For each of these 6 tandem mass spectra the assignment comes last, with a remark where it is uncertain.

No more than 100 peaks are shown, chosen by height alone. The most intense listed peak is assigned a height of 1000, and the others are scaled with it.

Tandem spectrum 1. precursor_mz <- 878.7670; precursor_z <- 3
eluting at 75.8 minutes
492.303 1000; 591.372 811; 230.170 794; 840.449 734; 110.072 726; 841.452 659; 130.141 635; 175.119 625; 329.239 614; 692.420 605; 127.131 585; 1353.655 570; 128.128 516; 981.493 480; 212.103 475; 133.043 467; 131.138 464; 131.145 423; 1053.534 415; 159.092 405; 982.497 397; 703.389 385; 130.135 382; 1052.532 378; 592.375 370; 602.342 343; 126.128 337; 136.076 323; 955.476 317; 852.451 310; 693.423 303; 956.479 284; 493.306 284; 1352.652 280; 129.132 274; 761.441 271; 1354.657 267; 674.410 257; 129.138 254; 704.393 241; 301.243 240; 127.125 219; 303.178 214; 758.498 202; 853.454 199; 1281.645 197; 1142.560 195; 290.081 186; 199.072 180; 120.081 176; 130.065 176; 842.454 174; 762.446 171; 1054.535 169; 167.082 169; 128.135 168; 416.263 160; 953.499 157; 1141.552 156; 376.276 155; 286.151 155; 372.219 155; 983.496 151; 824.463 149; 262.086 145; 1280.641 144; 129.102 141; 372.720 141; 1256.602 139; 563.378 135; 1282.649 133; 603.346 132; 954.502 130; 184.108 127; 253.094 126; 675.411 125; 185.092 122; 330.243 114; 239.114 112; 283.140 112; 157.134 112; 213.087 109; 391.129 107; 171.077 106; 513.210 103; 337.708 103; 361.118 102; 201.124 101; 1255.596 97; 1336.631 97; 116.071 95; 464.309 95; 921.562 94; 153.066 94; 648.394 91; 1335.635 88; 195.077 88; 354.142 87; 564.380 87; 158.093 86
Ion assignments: 110.072 -> imm H, 126.128 -> tag reporter, 127.125 -> tag reporter, 127.131 -> tag reporter, 128.128 -> tag reporter, 128.135 -> tag reporter, 129.132 -> tag reporter, 129.138 -> tag reporter, 130.135 -> tag reporter, 130.141 -> tag reporter, 131.138 -> tag reporter, 131.145 -> tag reporter, 133.043 -> imm C(cam), 136.076 -> imm Y, 158.093 -> y1-NH3, 159.092 -> imm W, 175.119 -> y1, 184.108 -> PN-CO internal, 185.092 -> DP-CO internal, 201.124 -> VT internal, 212.103 -> PN internal, 213.087 -> DP internal, 230.170 -> whole tag, 239.114 -> HT internal, 253.094 -> DH internal, 262.086 -> TC(cam) internal, 286.151 -> y2-NH3, 290.081 -> C(cam)E internal, 301.243 -> a1, 303.178 -> y2, 329.239 -> b1, 330.243 -> b1 isotope, 354.142 -> DHT internal, 361.118 -> C(cam)EA internal, 391.129 -> TC(cam)E internal, 416.263 -> y3, 464.309 -> a2, 492.303 -> b2, 493.306 -> b2 isotope, 513.210 -> DPNW internal, 563.378 -> a3, 564.380 -> a3 isotope, 591.372 -> b3, 592.375 -> b3 isotope, 602.342 -> y4, 603.346 -> y4 isotope, 674.410 -> b4-H2O, 675.411 -> b4-H2O isotope, 692.420 -> b4, 693.423 -> b4 isotope, 703.389 -> y5, 704.393 -> y5 isotope, 840.449 -> y6, 841.452 -> y6 isotope, 842.454 -> y6 2nd isotope, 852.451 -> b5, 853.454 -> b5 isotope, 953.499 -> a6, 954.502 -> a6 isotope, 955.476 -> y7, 956.479 -> y7 isotope, 981.493 -> b6, 982.497 -> b6 isotope, 983.496 -> b6 2nd isotope, 1052.532 -> b7, 1053.534 -> b7 isotope, 1054.535 -> b7 2nd isotope, 1141.552 -> y8, 1142.560 -> y8 isotope, 1255.596 -> y9, 1256.602 -> y9 isotope, 1280.641 -> b9, 1281.645 -> b9 isotope, 1282.649 -> b9 2nd isotope, 1335.635 -> y10-NH3, 1336.631 -> y10-NH3 isotope, 1352.652 -> y10, 1353.655 -> y10 isotope, 1354.657 -> y10 2nd isotope
Matches:
- (tmt)-VYVTC(cam)EAIDPNWDHTWIQR picked at isotope +2	near certain
Modifications: a TMT 6/10/11-plex tag on the N-terminus and carbamidomethylation on C5
Elemental formula: C116[13C]4H175N30[15N]O34S

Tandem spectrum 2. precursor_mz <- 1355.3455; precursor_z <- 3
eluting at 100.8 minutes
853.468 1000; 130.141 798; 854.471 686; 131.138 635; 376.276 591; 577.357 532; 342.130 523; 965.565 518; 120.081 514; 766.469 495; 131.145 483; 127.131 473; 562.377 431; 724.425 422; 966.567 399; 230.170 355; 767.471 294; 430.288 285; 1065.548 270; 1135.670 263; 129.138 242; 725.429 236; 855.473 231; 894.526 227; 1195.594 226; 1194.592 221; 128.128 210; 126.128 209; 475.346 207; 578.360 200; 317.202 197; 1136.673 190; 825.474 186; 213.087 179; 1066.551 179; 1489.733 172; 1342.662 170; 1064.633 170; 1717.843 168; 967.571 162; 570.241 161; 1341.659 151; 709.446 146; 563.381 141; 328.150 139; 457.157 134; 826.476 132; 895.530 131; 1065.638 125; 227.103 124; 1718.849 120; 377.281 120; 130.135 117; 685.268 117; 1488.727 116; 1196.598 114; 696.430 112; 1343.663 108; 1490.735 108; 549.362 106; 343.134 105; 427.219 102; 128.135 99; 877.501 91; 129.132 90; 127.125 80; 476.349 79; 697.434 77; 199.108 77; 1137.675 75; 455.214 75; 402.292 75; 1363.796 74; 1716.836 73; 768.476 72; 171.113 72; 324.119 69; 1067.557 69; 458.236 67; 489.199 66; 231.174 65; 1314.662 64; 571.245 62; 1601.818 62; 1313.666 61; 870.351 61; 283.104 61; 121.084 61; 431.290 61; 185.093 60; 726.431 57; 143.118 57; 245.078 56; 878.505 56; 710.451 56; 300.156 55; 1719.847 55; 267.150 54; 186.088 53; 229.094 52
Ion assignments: 120.081 -> imm F, 121.084 -> imm F isotope, 126.128 -> tag reporter, 127.125 -> tag reporter, 127.131 -> tag reporter, 128.128 -> tag reporter, 128.135 -> tag reporter, 129.132 -> tag reporter, 129.138 -> tag reporter, 130.135 -> tag reporter, 130.141 -> tag reporter, 131.138 -> tag reporter, 131.145 -> tag reporter, 143.118 -> GI-CO internal, 171.113 -> GI internal, 185.093 -> PD-CO internal, 186.088 -> NA internal, 199.108 -> EP-CO internal, 213.087 -> PD internal, 227.103 -> EP internal, 229.094 -> NGG internal, 230.170 -> whole tag, 231.174 -> whole tag isotope, 245.078 -> DE internal, 317.202 -> b1, 324.119 -> EPD-H2O internal, 342.130 -> EPD internal, 343.134 -> EPD internal isotope, 376.276 -> y1, 377.281 -> y1 isotope, 402.292 -> a2, 430.288 -> b2, 431.290 -> b2 isotope, 455.214 -> IDPE internal, 457.157 -> DPED internal, 475.346 -> y2, 476.349 -> y2 isotope, 489.199 -> FEPD internal, 549.362 -> a3, 562.377 -> y3, 563.381 -> y3 isotope, 570.241 -> PEDLD internal, 571.245 -> PEDLD internal isotope, 577.357 -> b3, 578.360 -> b3 isotope, 685.268 -> PEDLDD internal, 696.430 -> a4, 697.434 -> a4 isotope, 709.446 -> y4, 710.451 -> y4 isotope, 724.425 -> b4, 725.429 -> b4 isotope, 726.431 -> b4 2nd isotope, 766.469 -> y5, 767.471 -> y5 isotope, 768.476 -> y5 2nd isotope, 825.474 -> a5, 826.476 -> a5 isotope, 853.468 -> b5, 854.471 -> b5 isotope, 855.473 -> b5 2nd isotope, 877.501 -> y6-NH3, 878.505 -> y6-NH3 isotope, 894.526 -> y6, 895.530 -> y6 isotope, 965.565 -> y7, 966.567 -> y7 isotope, 967.571 -> y7 2nd isotope, 1064.633 -> y8, 1065.548 -> b7, 1065.638 -> y8 isotope, 1066.551 -> b7 isotope, 1067.557 -> b7 2nd isotope, 1135.670 -> y9, 1136.673 -> y9 isotope, 1137.675 -> y9 2nd isotope, 1194.592 -> b8, 1195.594 -> b8 isotope, 1196.598 -> b8 2nd isotope, 1313.666 -> a9, 1314.662 -> a9 isotope, 1341.659 -> b9, 1342.662 -> b9 isotope, 1343.663 -> b9 2nd isotope, 1488.727 -> b10, 1489.733 -> b10 isotope, 1490.735 -> b10 2nd isotope, 1601.818 -> b11, 1716.836 -> b12, 1717.843 -> b12 isotope, 1718.849 -> b12 2nd isotope, 1719.847 -> b12 3rd isotope
Matches:
- (tmt)-SLFFEPDEFFIDPEDLDDNANGGIAVAQGFSVK(tmt) picked at isotope +2	very likely
Modifications: a TMT 6/10/11-plex tag on the N-terminus and a TMT 6/10/11-plex tag on K33
Elemental formula: C180[13C]8H275N39[15N]2O59

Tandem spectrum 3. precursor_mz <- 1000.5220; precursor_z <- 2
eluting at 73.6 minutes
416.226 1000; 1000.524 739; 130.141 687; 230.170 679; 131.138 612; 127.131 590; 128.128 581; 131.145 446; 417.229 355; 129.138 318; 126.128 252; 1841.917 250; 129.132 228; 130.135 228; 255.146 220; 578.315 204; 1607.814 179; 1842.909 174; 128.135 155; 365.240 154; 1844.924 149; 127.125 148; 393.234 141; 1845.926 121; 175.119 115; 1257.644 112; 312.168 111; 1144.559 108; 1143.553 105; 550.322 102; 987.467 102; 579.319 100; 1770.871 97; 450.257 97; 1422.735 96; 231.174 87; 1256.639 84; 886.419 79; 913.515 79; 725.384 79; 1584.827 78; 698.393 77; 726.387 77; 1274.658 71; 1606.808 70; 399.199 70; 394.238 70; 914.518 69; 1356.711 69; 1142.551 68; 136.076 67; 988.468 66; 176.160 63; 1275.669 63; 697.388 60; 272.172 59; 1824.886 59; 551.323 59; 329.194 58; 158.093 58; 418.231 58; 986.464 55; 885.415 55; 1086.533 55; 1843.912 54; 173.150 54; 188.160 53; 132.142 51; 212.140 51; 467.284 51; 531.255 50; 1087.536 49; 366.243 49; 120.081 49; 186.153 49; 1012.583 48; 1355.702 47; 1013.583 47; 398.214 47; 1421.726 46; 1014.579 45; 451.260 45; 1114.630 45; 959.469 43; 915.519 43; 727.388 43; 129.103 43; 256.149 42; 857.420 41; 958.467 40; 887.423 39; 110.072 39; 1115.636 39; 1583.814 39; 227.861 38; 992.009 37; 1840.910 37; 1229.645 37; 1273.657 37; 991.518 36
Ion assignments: 120.081 -> imm F, 126.128 -> tag reporter, 127.125 -> tag reporter, 127.131 -> tag reporter, 128.128 -> tag reporter, 128.135 -> tag reporter, 129.132 -> tag reporter, 129.138 -> tag reporter, 130.135 -> tag reporter, 130.141 -> tag reporter, 131.138 -> tag reporter, 131.145 -> tag reporter, 132.142 -> tag reporter isotope, 136.076 -> imm Y, 158.093 -> y1-NH3, 175.119 -> y1, 230.170 -> whole tag, 231.174 -> whole tag isotope, 255.146 -> y2-NH3, 256.149 -> y2-NH3 isotope, 272.172 -> y2, 312.168 -> y3-NH3, 329.194 -> y3, 365.240 -> a1, 366.243 -> a1 isotope, 393.234 -> b1, 394.238 -> b1 isotope, 398.214 -> y4-H2O, 399.199 -> y4-NH3, 416.226 -> y4, 417.229 -> y4 isotope, 418.231 -> y4 2nd isotope, 450.257 -> b2, 451.260 -> b2 isotope, 531.255 -> y5, 550.322 -> a3, 551.323 -> a3 isotope, 578.315 -> b3, 579.319 -> b3 isotope, 697.388 -> a4, 698.393 -> a4 isotope, 725.384 -> b4, 726.387 -> b4 isotope, 727.388 -> b4 2nd isotope, 857.420 -> a5, 885.415 -> b5, 886.419 -> b5 isotope, 887.423 -> b5 2nd isotope, 913.515 -> y9, 914.518 -> y9 isotope, 915.519 -> y9 2nd isotope, 958.467 -> a6, 959.469 -> a6 isotope, 986.464 -> b6, 987.467 -> b6 isotope, 988.468 -> b6 2nd isotope, 1012.583 -> y10, 1013.583 -> y10 isotope, 1014.579 -> y10 2nd isotope, 1142.551 -> b8, 1143.553 -> b8 isotope, 1144.559 -> b8 2nd isotope, 1256.639 -> y12-NH3, 1257.644 -> y12-NH3 isotope, 1273.657 -> y12, 1274.658 -> y12 isotope, 1275.669 -> y12 2nd isotope
Matches:
- (tmt)-YGQFC(cam)TVGLVIDSGPR picked at isotope +2	near certain
Modifications: a TMT 6/10/11-plex tag on the N-terminus and carbamidomethylation on C5
Elemental formula: C86[13C]4H141N22[15N]O26S

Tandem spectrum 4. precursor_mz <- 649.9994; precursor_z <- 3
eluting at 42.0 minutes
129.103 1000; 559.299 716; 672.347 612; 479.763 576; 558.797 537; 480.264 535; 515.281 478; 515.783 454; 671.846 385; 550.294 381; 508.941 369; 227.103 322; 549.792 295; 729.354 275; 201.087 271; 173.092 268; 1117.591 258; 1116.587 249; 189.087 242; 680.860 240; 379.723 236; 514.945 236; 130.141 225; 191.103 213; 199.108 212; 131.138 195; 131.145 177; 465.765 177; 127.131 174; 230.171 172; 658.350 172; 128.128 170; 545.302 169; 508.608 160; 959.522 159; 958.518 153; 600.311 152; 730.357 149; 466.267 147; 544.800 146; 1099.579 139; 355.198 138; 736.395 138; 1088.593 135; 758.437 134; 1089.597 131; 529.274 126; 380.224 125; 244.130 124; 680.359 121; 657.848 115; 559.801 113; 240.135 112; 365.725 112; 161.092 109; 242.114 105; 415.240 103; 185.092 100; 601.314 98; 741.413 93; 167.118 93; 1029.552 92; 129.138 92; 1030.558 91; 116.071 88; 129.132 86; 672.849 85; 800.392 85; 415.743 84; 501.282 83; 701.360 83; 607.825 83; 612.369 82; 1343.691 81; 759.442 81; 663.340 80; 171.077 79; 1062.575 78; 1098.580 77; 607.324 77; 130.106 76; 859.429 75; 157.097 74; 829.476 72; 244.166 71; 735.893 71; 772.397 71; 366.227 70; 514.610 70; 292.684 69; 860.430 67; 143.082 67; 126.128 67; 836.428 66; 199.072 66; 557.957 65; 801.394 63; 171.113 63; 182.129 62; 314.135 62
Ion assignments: 126.128 -> tag reporter, 127.131 -> tag reporter, 128.128 -> tag reporter, 129.132 -> tag reporter, 129.138 -> tag reporter, 130.141 -> tag reporter, 131.138 -> tag reporter, 131.145 -> tag reporter, 173.092 -> y2-H2O, 191.103 -> y2, 230.171 -> whole tag, 501.282 -> a5, 529.274 -> b5, 600.311 -> b6, 601.314 -> b6 isotope, 701.360 -> y12-H2O++, 729.354 -> b7, 730.357 -> b7 isotope, 735.893 -> b12++, 772.397 -> a8, 800.392 -> b8, 801.394 -> b8 isotope
Matches:
- RTAAEAEASPEK(tmt)AESTA	likely

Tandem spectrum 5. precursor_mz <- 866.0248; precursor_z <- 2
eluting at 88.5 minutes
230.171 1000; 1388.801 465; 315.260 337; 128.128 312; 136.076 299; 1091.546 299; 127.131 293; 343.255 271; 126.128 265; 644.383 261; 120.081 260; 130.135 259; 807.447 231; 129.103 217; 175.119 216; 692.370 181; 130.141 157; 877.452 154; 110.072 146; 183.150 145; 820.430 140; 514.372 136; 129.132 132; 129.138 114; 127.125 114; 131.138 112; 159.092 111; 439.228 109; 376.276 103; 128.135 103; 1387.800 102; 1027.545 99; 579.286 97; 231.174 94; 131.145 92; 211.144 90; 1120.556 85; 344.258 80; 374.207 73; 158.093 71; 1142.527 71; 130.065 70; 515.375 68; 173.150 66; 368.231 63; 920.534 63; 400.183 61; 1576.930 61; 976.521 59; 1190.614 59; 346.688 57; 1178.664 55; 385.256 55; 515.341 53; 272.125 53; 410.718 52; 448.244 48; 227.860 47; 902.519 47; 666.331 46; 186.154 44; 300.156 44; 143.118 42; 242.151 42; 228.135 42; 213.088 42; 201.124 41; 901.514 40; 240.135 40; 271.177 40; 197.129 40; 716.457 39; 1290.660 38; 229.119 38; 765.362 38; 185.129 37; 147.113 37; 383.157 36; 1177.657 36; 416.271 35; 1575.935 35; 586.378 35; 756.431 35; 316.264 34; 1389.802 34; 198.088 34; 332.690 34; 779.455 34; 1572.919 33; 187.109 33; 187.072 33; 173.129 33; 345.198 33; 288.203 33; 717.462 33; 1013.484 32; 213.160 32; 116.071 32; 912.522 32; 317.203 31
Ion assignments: 126.128 -> tag reporter, 127.125 -> tag reporter, 127.131 -> tag reporter, 128.128 -> tag reporter, 128.135 -> tag reporter, 129.132 -> tag reporter, 129.138 -> tag reporter, 130.135 -> tag reporter, 130.141 -> tag reporter, 131.138 -> tag reporter, 131.145 -> tag reporter, 136.076 -> imm Y, 158.093 -> y1-NH3, 175.119 -> y1, 230.171 -> whole tag, 231.174 -> whole tag isotope, 271.177 -> y2-NH3, 288.203 -> y2, 315.260 -> a1, 316.264 -> a1 isotope, 343.255 -> b1, 344.258 -> b1 isotope, 514.372 -> y4, 515.375 -> y4 isotope, 716.457 -> b4, 717.462 -> b4 isotope, 901.514 -> y8, 902.519 -> y8 isotope, 1177.657 -> y10, 1178.664 -> y10 isotope, 1387.800 -> y12, 1388.801 -> y12 isotope, 1389.802 -> y12 2nd isotope
Matches:
- (tmt)-IPIYLNSADLILR picked at isotope +1	likely

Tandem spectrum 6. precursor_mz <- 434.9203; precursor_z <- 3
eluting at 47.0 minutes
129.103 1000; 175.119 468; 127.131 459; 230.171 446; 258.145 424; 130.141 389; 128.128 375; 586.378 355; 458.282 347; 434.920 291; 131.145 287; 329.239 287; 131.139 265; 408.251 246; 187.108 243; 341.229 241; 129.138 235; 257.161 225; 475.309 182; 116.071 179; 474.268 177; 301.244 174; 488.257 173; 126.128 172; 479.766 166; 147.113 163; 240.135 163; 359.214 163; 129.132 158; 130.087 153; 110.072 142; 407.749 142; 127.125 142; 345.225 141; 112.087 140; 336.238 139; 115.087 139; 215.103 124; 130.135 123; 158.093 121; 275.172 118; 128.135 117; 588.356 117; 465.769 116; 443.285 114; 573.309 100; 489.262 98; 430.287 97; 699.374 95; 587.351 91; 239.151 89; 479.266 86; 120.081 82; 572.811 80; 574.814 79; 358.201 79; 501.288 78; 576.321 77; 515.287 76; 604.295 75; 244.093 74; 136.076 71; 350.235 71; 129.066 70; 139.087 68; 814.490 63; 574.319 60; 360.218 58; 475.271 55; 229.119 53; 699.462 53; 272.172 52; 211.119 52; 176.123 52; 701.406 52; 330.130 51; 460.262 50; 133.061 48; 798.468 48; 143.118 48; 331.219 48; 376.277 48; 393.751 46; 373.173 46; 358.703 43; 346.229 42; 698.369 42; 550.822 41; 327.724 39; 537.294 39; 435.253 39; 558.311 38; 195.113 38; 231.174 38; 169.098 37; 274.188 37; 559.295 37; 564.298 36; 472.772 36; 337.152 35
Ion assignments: 112.087 -> imm R-NH3, 126.128 -> tag reporter, 127.125 -> tag reporter, 127.131 -> tag reporter, 128.128 -> tag reporter, 128.135 -> tag reporter, 129.132 -> tag reporter, 129.138 -> tag reporter, 130.135 -> tag reporter, 130.141 -> tag reporter, 131.139 -> tag reporter, 131.145 -> tag reporter, 158.093 -> y1-NH3, 175.119 -> y1, 176.123 -> y1 isotope, 230.171 -> whole tag, 231.174 -> whole tag isotope, 257.161 -> y2-NH3, 274.188 -> y2, 331.219 -> a1, 341.229 -> ARL internal, 345.225 -> y3, 346.229 -> y3 isotope, 358.201 -> b4++, 358.703 -> b4++ isotope, 359.214 -> b1, 360.218 -> b1 isotope, 407.749 -> y7++, 408.251 -> y7++ isotope, 460.262 -> a2, 474.268 -> y4, 475.271 -> y4 isotope, 479.266 -> b6++, 479.766 -> b6++ isotope, 488.257 -> b2, 489.262 -> b2 isotope, 559.295 -> b3, 587.351 -> y5, 588.356 -> y5 isotope, 698.369 -> b4-NH3, 699.374 -> b4-NH3 isotope, 814.490 -> y7
Matches:
- (tmt)-EEARLEAVR picked at isotope +1	near certain
Modifications: a TMT 6/10/11-plex tag on the N-terminus
Elemental formula: C52[13C]4H97N16[15N]O18

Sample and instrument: The sample was sourced from Drosophila melanogaster. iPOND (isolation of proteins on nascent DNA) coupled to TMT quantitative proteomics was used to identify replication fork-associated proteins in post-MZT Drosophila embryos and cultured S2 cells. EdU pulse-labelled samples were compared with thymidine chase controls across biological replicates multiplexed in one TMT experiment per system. Experimental condition: extract: iPOND streptavidin pull-down of EdU-labelled nascent chromatin; multiplexed conditions: EdU pulse and thymidine chase replicates. The peptides result from digestion with trypsin. Fragmentation | HCD.